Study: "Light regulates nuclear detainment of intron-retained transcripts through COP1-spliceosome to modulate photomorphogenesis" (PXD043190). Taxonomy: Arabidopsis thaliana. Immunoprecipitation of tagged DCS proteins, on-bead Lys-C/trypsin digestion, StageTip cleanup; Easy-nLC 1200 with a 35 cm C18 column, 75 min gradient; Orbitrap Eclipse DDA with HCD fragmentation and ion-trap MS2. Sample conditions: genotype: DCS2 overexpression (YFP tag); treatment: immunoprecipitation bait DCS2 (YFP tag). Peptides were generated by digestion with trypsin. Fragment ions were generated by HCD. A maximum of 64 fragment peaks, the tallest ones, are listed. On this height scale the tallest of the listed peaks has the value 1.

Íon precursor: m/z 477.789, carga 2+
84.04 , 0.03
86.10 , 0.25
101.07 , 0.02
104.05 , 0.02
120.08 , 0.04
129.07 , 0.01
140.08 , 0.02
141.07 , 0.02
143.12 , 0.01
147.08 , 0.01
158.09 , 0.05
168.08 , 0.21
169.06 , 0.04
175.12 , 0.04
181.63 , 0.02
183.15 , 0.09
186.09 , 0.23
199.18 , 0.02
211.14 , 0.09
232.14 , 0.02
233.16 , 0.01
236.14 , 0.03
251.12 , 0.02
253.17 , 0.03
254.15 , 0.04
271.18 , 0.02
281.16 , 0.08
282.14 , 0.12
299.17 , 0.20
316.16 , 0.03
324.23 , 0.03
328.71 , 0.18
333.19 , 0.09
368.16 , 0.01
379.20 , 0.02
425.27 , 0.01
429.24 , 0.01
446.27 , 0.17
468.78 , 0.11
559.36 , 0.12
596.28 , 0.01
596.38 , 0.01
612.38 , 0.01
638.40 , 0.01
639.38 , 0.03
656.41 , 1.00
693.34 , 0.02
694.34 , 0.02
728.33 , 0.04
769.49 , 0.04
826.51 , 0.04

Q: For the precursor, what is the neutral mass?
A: It is 953.563 Da, since (m/z − 1.00728) × 2 gives that value.

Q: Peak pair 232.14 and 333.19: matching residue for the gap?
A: A difference of 101.05 is observed; it matches threonine (T), residue mass 101.05.

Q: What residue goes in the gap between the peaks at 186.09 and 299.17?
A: Gap: 113.08 | Match: leucine or isoleucine (L/I) | Residue mass: 113.08

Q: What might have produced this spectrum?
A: QGIPLITGR
Confidence: 0.99
Runners-up: none close

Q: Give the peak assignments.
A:
y1 +R	175.12
y2 +G	232.14
y3 +T	333.19
y4 +I	446.27
y5 +L	559.36
y6 +P	656.41
y6++	328.71
y7 +I	769.49
y8 +G	826.51
b2 +QG	186.09
b3 +I	299.17
y3-NH3	316.16
y4-NH3	429.24
y6-H2O	638.40
y6-NH3	639.38
b2-H2O	168.08
b2-NH3	169.06
b3-H2O	281.16
b3-NH3	282.14
b4-NH3	379.20
a1	101.07
a2	158.09
a3	271.18
prec-H2O++	468.78
internal IP-CO	183.15
internal IP	211.14
internal IPL	324.23
internal PLIT	425.27
Imm-Q-NH3	84.04
Imm-L/I	86.10

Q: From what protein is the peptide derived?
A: Cytochrome b559 subunit alpha (psbE, P56779), residues 61 to 69.

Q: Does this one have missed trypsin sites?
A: Count: 0.

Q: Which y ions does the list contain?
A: y1, y2, y3, y4, y5, y6, y7 and y8.

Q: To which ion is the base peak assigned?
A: Peak m/z 656.41 -> y6: the last 6 residues (PLITGR), charge 1+.